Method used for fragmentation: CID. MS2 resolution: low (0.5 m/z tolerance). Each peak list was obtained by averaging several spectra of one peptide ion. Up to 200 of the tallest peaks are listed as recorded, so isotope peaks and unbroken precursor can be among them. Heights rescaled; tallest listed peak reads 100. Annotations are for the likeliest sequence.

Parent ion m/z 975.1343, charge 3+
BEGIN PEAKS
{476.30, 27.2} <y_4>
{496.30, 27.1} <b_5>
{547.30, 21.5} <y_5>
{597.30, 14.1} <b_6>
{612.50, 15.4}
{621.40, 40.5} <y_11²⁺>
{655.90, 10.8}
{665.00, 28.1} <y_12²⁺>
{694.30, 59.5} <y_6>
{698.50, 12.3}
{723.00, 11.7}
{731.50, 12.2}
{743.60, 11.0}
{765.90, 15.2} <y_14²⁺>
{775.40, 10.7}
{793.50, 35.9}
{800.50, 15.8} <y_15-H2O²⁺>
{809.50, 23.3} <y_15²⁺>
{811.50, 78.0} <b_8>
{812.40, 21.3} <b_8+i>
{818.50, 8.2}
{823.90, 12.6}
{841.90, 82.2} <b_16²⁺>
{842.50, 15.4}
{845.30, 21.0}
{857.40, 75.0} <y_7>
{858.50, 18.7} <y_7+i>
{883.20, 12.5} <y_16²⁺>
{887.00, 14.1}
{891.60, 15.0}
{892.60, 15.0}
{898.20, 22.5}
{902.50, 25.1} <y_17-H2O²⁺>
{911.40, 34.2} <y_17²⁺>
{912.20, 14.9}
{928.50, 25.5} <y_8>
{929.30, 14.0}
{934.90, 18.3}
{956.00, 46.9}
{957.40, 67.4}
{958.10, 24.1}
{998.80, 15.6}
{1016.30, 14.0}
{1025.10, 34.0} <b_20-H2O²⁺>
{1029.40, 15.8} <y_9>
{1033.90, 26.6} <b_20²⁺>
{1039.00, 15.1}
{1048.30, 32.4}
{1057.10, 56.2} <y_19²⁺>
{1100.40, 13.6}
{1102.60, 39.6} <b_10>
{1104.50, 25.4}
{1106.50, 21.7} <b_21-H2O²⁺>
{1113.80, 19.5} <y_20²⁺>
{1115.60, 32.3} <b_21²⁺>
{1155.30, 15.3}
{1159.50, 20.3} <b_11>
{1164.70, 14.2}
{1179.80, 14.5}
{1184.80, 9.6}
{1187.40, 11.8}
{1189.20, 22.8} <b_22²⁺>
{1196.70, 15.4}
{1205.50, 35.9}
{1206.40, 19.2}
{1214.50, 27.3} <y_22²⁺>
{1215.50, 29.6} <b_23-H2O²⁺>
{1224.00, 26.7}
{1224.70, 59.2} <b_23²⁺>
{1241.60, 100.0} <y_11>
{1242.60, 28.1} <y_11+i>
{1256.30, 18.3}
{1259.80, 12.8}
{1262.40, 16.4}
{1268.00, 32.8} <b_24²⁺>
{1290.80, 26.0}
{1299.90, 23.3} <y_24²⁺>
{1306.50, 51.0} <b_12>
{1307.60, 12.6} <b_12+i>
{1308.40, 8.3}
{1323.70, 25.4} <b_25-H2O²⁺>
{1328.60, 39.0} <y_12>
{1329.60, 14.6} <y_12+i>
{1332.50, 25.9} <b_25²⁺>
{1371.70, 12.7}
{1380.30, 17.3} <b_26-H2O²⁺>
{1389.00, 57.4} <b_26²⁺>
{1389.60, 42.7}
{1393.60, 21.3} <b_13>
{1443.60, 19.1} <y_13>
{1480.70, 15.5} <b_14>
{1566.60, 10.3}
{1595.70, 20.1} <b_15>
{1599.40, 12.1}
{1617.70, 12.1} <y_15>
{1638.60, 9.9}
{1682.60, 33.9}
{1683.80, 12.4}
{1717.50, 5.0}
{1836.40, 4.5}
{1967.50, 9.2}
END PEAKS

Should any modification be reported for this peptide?
No, there is none to report.

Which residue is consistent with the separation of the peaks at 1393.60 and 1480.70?
Peak-to-peak difference 87.10; matches serine (S), residue mass 87.03.

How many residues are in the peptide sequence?
27 residues in total.

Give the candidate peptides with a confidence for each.
DPIGITTLYQGFSSDSPDTAYFASELK
Posterior probability: 99%